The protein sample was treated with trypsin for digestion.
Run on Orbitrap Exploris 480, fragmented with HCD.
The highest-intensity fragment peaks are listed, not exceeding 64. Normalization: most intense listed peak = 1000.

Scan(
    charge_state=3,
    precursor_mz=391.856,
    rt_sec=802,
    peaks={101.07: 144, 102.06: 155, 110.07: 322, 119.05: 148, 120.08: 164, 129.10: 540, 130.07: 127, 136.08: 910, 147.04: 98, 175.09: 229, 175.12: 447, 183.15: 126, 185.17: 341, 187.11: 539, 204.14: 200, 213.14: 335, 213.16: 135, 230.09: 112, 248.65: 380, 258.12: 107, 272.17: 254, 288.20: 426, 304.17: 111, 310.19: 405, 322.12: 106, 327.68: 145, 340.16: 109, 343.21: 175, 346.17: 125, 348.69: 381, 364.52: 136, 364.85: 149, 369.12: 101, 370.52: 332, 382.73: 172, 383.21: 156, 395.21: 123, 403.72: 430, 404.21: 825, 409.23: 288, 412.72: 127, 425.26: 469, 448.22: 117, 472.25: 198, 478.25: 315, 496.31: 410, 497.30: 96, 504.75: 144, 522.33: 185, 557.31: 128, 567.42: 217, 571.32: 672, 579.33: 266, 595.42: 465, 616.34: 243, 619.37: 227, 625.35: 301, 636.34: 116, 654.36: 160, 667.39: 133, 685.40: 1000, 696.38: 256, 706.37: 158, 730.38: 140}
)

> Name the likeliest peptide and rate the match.
M[+15.9949]W[+15.9949]QAEAHIR, highly likely, 90%

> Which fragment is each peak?
175.12: y1 | 288.20: y2 | 425.26: y3 | 213.14: y3++ | 248.65: y4++ | 625.35: y5 | 696.38: y6 | 348.69: y6++ | 412.72: y7++ | 304.17: y5-H2O++ | 403.72: y7-H2O++ | 404.21: y7-NH3++ | 504.75: y8-H2O++ | 322.12: a2 | 370.52: precursor-CH4SO+++ | 101.07: Imm-Q | 102.06: Imm-E | 110.07: Imm-H

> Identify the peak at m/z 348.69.
What appears at m/z 348.69 is y6++, namely the last 6 residues (AEAHIR), charge 2+.